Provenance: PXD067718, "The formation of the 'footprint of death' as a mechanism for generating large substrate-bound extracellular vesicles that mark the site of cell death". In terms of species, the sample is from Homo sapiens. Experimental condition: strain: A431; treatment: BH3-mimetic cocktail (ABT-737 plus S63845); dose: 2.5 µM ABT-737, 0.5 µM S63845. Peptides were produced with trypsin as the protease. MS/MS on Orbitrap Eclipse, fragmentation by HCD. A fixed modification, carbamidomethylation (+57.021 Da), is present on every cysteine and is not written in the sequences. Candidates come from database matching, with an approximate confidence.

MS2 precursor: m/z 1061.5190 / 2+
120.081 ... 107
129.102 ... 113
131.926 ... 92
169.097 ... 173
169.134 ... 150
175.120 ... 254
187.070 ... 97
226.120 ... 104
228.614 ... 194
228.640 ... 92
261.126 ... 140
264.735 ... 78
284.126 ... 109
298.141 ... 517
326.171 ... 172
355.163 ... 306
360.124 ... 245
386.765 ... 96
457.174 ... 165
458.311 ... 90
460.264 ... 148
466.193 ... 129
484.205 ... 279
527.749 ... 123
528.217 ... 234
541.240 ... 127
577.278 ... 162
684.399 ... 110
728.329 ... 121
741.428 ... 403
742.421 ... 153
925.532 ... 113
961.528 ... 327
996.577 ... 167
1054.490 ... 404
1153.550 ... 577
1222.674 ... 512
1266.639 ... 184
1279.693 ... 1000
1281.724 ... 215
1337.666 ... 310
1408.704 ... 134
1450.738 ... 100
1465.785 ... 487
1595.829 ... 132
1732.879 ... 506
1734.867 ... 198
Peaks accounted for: 175.120 y1 | 458.311 y4 | 684.399 y6 | 741.428 y7 | 925.532 y9 | 996.577 y10 | 1222.674 y12 | 1279.693 y13 | 1465.785 y14 | 360.124 b3 | 457.174 b4 | 528.217 b5 | 226.120 GPA internal | 284.126 EGP internal | 298.141 PAE internal | 355.163 EGPA internal | 541.240 PAEWG internal
First choice: [Acetyl]-MEGPAEWGPEAALGPEAVLR
Probability correct: 99%
Modified residues: acetylation on the N-terminus
Molecular formula: C94H144N24O30S
Matched intensity: 46%
Protein match: Ankyrin repeat domain-containing protein SOWAHC (SOWAHC, Q53LP3)
Location: 1-20
Taxon: Homo sapiens
Measured neutral mass: 2121.023 Da
Order not shown by the fragments: M1-G3, P9-E10, A12-L13, P15-E16, A17-L19